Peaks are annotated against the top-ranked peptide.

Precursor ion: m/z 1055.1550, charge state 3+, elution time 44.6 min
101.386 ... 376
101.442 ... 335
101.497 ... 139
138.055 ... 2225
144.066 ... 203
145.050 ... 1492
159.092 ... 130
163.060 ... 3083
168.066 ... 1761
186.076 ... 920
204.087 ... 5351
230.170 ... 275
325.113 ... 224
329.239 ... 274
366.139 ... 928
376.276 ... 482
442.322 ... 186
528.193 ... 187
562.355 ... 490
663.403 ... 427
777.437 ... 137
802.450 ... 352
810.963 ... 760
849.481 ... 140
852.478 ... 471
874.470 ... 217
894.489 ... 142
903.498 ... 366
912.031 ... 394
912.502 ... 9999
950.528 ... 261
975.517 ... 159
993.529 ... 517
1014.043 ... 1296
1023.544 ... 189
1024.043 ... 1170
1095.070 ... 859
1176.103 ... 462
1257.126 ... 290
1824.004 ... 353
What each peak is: 376.28 -> y1; 562.36 -> y2; 663.40 -> y3; 849.48 -> y4; 950.53 -> y5; 329.24 -> b1; 442.32 -> b2; 138.06 -> oxonium HexNAc fragment; 144.07 -> oxonium HexNAc fragment; 168.07 -> oxonium HexNAc-2H2O; 186.08 -> oxonium HexNAc-H2O; 204.09 -> oxonium HexNAc; 366.14 -> oxonium HexHexNAc; 528.19 -> oxonium Hex2HexNAc; 810.96 -> Y0²⁺; 912.50 -> Y1²⁺; 1014.04 -> Y2²⁺; 1095.07 -> Y3²⁺; 1176.10 -> Y4²⁺; 1257.13 -> Y5²⁺; 1824.00 -> Y1; 159.09 -> imm W; 230.17 -> cleaved tag
Assignment: (tmt)-VIN(HexNAc2Hex7)DTWTWK(tmt) selected as M+2
Certainty: strong
Modified residues: a TMT 6/10/11-plex tag on the N-terminus, an N-glycan of composition HexNAc2Hex7 on N3 and a TMT 6/10/11-plex tag on K9
Calculated mass: 3160.4362 Da
Intensity explained: 74%
From protein: Hypoxia up-regulated protein 1 (Hyou1, Q63617)
Organism: Rattus norvegicus
Precursor neutral mass: 3162.443 Da (M+2 peak)

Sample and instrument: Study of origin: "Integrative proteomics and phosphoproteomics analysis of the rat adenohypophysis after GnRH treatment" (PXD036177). This one is from Rattus norvegicus. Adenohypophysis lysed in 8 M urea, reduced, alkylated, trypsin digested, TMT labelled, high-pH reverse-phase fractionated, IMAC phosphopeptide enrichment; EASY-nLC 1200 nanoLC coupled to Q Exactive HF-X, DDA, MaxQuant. Recorded for this sample: material: adenohypophysis; multiplexed conditions: negative control and GnRH (gonadorelin) treated. Protease: trypsin. The fragments were produced by HCD.